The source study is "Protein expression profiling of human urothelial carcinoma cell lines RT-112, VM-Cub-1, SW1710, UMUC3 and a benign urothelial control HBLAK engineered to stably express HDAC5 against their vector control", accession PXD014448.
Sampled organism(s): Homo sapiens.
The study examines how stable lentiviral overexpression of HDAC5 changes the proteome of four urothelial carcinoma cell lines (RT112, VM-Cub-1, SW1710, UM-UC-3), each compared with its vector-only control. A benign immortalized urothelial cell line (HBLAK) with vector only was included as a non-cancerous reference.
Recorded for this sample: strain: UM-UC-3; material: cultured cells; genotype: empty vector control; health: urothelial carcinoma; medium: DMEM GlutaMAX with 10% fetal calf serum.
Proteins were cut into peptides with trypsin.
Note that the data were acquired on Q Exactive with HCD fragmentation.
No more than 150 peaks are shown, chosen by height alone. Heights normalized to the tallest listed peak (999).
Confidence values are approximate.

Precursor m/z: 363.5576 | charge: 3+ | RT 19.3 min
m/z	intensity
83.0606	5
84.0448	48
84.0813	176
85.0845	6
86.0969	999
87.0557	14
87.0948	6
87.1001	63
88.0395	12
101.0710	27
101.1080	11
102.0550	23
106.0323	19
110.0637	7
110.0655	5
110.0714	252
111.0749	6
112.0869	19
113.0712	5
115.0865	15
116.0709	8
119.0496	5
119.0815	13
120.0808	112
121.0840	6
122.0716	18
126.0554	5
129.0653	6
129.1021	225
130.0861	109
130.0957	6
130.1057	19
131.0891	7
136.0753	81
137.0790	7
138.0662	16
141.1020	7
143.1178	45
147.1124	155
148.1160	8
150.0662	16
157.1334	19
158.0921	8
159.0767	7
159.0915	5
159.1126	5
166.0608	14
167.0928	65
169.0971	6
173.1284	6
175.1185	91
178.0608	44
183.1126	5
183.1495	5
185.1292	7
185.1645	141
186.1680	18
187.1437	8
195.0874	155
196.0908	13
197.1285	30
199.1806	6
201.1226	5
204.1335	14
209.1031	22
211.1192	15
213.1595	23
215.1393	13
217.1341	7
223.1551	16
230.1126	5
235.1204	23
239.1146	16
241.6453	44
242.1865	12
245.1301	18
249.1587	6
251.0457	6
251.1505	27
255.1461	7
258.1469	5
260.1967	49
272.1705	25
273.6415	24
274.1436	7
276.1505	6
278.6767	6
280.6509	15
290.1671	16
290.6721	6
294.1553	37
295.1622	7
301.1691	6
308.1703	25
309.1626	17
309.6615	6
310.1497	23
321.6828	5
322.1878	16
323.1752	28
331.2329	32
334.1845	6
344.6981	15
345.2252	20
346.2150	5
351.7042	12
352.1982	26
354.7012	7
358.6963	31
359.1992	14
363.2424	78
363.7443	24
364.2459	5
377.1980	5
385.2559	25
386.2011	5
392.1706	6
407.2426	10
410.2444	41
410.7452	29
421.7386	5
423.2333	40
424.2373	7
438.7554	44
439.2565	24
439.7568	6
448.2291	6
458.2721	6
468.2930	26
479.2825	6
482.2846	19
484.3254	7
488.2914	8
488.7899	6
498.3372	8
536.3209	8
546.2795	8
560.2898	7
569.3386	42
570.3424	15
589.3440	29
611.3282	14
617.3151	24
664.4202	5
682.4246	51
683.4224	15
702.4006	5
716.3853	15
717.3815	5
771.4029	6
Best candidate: IVGHLTHALK (prob. 0.99)
Mods: none
Molecular formula: C50H85N15O12
Precursor error: +0.7 ppm
Bond coverage: 9 of 9
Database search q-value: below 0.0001
Protein's organism: Homo sapiens
Neutral mass: 1087.651 Da
Order not shown by the fragments: none
Annotated peaks: 86.0969 -> L/I immonium, 110.0714 -> H immonium, 129.1021 -> y1-H2O, 84.0813 -> K-NH3 immonium, 195.0874 -> GH internal, 147.1124 -> y1, 185.1645 -> a2, 130.0861 -> y1-NH3, 167.0928 -> GH-CO internal, 87.1001 -> L/I immonium 13C, 682.4246 -> y6, 260.1967 -> y2, 438.7554 -> y8²⁺, 569.3386 -> y5, 410.2444 -> y7²⁺, 423.2333 -> LTHA internal, 294.1553 -> VGH internal, 331.2329 -> y3, 197.1285 -> LT-H2O internal, 410.7452 -> y7²⁺ 13C, 251.1505 -> HL internal, 352.1982 -> HLT internal, 468.2930 -> y4, 308.1703 -> GHL internal, 439.2565 -> y8²⁺ 13C, 310.1497 -> THA internal, 213.1595 -> b2, 209.1031 -> HA internal, 157.1334 -> AL-CO internal, 130.1057 -> y1-H2O 13C, 186.1680 -> a2 13C, 223.1551 -> HL-CO internal, 322.1878 -> HAL internal, 239.1146 -> TH internal, 570.3424 -> y5 13C, 683.4224 -> y6 13C, 211.1192 -> TH-CO internal, 215.1393 -> LT internal, 196.0908 -> GH internal 13C, 242.1865 -> a3, 101.1080 -> K immonium, 407.2426 -> b4, 488.2914 -> y9²⁺, 187.1437 -> LT-CO internal, 148.1160 -> y1 13C, 131.0891 -> y1-NH3 13C, 185.1292 -> AL internal, 424.2373 -> LTHA internal 13C, 85.0845 -> K-NH3 immonium 13C, 479.2825 -> y9-H2O²⁺, 488.7899 -> y9²⁺ 13C, 111.0749 -> H immonium 13C, 334.1845 -> HLT-H2O internal, 439.7568 -> y8²⁺ 13C2